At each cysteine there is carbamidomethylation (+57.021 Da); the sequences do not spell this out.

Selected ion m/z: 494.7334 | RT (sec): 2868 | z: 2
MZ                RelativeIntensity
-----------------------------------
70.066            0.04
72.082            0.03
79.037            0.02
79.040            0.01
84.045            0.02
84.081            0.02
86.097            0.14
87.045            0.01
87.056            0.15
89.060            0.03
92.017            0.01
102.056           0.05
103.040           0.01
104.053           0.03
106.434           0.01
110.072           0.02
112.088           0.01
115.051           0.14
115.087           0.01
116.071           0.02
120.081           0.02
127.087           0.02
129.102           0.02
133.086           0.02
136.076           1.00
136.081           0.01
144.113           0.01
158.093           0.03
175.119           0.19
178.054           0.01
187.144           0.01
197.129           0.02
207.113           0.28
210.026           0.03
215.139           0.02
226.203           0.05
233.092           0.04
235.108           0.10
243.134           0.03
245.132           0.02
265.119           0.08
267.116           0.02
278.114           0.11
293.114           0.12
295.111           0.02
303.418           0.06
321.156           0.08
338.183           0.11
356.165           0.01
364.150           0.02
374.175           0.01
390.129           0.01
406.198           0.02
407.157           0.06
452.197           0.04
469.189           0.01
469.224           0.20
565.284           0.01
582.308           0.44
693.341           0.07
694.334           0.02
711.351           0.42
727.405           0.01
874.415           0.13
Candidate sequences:
- (+43.01)-AYELMYR [high]
Modifications: carbamylation on the N-terminus
Chemical formula: C44H65N11O13S
Monoisotopic mass: 987.4484 Da
Mass error: +3.9 ppm
Protein: Putative Peptidyl-prolyl cis-trans isomerase D (NITINOP_0092, A0A0S4KKW6)
Protein positions: 60-66
Neutral mass: 987.452 Da
Stretches of unproven order: none
Fragment matches: 84.045 = imm. E-H2O, 86.097 = imm. L/I, 87.056 = a1, 102.056 = imm. E, 104.053 = imm. M, 112.088 = imm. R-NH3, 115.051 = b1, 136.076 = imm. Y, 158.093 = y1-NH3, 175.119 = y1, 215.139 = EL-CO internal, 243.134 = EL internal, 245.132 = LM internal, 265.119 = YE-CO internal, 267.116 = MY-CO internal, 278.114 = b2, 293.114 = YE internal, 295.111 = MY internal, 321.156 = y2-NH3, 338.183 = y2, 356.165 = ELM-H2O internal, 374.175 = ELM internal, 406.198 = YEL internal, 407.157 = b3, 452.197 = y3-NH3, 469.224 = y3, 565.284 = y4-NH3, 582.308 = y4, 693.341 = y5-H2O, 711.351 = y5, 874.415 = y6

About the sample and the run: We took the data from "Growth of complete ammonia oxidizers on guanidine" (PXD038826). Taxon: Candidatus Nitrospira inopinata. Digestion: trypsin. Fragmentation by HCD; spectra measured on Q Exactive HF.